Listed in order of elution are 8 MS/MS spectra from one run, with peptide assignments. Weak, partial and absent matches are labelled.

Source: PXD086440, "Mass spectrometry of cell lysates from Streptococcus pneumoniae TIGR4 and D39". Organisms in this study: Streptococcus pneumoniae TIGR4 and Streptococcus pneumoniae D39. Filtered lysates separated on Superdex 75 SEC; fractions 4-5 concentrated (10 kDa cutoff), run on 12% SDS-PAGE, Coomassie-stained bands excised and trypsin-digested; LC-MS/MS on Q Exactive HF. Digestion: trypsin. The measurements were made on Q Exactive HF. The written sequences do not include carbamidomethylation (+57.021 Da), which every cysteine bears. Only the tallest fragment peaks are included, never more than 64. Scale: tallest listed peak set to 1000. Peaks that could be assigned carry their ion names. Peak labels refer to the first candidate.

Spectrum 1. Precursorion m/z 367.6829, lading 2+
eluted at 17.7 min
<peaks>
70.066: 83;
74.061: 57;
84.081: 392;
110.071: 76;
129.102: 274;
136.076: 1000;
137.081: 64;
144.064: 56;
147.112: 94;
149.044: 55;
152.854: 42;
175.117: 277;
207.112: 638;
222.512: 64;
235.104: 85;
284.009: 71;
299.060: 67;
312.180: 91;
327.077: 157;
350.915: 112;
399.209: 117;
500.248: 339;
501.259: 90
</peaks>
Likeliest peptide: no confident match

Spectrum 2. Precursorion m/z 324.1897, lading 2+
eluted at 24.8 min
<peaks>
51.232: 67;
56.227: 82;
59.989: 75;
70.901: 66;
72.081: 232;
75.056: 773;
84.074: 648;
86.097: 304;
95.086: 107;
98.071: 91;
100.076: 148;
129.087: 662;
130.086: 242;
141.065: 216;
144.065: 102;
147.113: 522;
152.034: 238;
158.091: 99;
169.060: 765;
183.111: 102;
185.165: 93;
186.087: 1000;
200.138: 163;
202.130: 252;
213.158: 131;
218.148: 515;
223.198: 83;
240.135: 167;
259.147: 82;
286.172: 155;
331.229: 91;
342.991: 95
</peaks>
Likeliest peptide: not identified

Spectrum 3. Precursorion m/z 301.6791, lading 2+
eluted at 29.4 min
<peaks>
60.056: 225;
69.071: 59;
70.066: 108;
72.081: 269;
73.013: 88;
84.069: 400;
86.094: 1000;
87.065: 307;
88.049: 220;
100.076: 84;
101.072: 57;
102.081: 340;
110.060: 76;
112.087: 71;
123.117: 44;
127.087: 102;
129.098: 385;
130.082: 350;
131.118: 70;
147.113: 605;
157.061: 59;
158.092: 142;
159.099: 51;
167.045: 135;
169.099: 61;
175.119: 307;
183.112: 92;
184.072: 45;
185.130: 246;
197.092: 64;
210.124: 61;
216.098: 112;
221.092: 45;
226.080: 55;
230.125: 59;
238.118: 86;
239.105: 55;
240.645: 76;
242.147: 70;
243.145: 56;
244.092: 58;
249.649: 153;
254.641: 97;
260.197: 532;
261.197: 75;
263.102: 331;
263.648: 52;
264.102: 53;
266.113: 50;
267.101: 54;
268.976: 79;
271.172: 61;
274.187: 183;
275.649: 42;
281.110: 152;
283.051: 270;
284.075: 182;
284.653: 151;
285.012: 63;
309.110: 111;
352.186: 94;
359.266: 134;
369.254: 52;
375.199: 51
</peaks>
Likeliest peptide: unassigned

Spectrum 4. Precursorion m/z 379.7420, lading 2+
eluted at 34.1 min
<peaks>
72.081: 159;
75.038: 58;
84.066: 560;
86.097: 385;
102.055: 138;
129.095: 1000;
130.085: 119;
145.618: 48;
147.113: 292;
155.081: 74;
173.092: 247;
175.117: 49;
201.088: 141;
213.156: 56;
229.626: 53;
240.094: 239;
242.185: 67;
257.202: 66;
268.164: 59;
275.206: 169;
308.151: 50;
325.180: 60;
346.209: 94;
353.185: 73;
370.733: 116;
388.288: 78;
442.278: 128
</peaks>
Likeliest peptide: unknown

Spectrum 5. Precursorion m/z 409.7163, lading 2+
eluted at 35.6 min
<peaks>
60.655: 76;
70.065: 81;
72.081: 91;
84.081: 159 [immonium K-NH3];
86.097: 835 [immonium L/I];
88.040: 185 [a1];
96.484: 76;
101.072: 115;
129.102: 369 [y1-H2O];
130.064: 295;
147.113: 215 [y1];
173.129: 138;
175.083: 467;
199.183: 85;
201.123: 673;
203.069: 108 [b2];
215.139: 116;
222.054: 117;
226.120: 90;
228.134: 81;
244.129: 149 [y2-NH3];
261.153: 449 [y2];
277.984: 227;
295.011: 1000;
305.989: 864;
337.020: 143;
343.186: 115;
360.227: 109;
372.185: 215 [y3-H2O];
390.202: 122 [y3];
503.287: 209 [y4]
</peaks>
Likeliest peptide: DSLLENK
Confidence in the match: 0.85
Alternative assignments: something else - 0.15

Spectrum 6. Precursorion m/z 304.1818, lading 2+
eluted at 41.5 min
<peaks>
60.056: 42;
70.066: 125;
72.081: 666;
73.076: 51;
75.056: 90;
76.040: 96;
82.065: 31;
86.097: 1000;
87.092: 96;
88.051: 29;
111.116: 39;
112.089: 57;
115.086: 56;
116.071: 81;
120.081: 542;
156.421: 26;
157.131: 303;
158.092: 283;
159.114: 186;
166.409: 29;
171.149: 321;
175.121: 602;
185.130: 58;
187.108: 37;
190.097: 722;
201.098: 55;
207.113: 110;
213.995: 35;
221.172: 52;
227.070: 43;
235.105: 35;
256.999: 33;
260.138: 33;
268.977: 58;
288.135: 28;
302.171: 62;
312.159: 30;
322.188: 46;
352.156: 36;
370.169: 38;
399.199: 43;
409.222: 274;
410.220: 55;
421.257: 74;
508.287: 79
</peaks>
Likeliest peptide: none found

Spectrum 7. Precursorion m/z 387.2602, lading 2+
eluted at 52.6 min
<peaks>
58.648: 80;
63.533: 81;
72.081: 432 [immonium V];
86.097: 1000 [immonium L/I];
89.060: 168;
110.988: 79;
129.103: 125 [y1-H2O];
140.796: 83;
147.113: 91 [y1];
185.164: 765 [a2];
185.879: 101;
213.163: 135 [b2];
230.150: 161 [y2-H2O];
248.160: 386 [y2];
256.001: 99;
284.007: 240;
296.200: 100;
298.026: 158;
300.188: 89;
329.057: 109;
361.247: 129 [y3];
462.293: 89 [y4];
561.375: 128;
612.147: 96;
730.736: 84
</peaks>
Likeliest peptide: LVVTLTK
Confidence in the match: 0.85
Alternative assignments: something else - 0.15

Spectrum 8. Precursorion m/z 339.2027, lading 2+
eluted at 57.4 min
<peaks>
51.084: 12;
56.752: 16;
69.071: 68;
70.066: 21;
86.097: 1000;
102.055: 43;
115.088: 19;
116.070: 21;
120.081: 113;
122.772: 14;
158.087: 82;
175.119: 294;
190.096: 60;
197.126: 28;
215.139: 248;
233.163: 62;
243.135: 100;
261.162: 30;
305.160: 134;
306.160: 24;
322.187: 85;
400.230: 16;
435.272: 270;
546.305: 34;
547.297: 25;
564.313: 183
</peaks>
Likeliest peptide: not identified